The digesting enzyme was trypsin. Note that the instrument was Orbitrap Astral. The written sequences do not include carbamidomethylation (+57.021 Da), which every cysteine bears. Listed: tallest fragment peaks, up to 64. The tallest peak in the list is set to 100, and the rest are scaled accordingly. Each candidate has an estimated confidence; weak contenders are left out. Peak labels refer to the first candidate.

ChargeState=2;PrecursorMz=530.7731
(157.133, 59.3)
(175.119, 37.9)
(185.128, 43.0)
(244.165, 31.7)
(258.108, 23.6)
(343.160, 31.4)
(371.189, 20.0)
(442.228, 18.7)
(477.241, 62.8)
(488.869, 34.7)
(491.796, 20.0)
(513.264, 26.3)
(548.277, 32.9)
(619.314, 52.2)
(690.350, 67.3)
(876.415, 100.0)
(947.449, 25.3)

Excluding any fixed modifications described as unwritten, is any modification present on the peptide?
Modifications to report: none.

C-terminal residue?
It is arginine (R).

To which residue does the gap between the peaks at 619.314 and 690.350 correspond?
Observed difference: 71.036. Matching residue: alanine (A). Residue mass: 71.037.

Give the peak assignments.
157.133 a2, 175.119 y1, 185.128 b2, 258.108 AGE internal, 343.160 EAAA internal, 371.189 b4, 442.228 b5, 477.241 y5, 513.264 b6, 548.277 y6, 619.314 y7, 690.350 y8, 876.415 y10, 947.449 y11

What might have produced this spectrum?
LAGEAAAGGTSR
How sure: 0.99

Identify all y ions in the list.
y1, y5, y6, y7, y8, y10 and y11.